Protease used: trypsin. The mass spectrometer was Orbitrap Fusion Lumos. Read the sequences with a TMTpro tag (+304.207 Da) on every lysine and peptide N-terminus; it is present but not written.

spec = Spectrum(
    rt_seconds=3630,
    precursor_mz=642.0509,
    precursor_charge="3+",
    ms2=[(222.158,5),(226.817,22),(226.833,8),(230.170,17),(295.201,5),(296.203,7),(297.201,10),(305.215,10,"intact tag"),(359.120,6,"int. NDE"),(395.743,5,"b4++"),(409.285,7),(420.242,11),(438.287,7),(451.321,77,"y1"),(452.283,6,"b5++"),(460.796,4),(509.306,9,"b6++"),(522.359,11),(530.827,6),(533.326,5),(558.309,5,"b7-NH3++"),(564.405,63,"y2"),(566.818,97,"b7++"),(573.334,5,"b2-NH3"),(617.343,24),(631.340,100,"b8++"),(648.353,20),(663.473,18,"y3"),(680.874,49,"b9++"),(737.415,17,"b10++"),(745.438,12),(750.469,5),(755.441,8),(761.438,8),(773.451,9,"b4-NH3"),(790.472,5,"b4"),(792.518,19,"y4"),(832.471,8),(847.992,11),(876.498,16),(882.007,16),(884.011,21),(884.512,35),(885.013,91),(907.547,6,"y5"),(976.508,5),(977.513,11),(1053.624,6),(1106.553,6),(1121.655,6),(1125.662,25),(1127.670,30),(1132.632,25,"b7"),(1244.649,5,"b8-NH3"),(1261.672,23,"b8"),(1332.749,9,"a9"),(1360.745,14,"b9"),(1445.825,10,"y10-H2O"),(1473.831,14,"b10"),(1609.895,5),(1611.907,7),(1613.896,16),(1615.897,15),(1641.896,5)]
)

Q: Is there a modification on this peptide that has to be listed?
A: No, there is none to report.

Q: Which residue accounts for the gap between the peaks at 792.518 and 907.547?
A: The peaks are 115.029 apart, matching aspartate (D) with residue mass 115.027.

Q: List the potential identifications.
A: RELSINDEVIK (near certain)

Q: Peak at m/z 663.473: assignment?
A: That's y3 at m/z 663.473, in other words the last 3 residues (VIK), charge 1+.

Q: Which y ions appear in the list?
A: y1, y2, y3, y4 and y5.